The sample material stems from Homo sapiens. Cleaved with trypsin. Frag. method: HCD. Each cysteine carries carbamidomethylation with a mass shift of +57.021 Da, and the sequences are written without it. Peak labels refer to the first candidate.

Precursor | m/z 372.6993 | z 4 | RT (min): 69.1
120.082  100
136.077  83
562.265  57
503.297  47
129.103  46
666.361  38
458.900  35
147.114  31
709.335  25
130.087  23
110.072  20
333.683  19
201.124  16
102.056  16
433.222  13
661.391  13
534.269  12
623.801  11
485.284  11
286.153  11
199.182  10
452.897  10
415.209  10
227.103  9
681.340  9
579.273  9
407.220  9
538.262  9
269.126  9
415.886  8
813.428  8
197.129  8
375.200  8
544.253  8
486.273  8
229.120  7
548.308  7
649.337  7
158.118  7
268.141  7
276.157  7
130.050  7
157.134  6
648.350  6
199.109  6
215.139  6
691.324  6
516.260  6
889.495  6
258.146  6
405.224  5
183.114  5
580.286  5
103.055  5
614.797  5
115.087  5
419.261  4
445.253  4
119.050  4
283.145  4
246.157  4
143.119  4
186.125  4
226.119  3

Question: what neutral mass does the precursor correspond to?
Computed: 1486.768 Da. Method: (m/z − 1.00728) × 4.

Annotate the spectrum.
{"102.056": "imm E", "120.082": "imm F", "129.103": "y1-H2O", "130.087": "y1-NH3", "136.077": "imm Y", "147.114": "y1", "201.124": "y2-NH3", "215.139": "a2", "268.141": "ER-H2O internal", "286.153": "ER internal", "333.683": "y5 2+", "407.220": "y6 2+", "415.209": "ERF-H2O internal", "415.886": "y9 3+", "433.222": "ERF internal", "458.900": "y10 3+", "485.284": "y4-H2O", "486.273": "y4-NH3", "503.297": "y4", "562.265": "ERFE internal", "648.350": "y5-H2O", "649.337": "y5-NH3", "666.361": "y5", "813.428": "y6"}

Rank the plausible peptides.
IERFEFYERAK
Assignment confidence: confident, 99%

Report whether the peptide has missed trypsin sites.
2 missed: after R3 and R9.

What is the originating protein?
Fucose mutarotase (FUOM, A2VDF0), residues 114 to 124.

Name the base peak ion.
mz=120.082; ion=imm F; description=the immonium ion of phenylalanine

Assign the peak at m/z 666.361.
The ion y5 gives the peak at m/z 666.361; it corresponds to the last 5 residues (YERAK), charge 1+.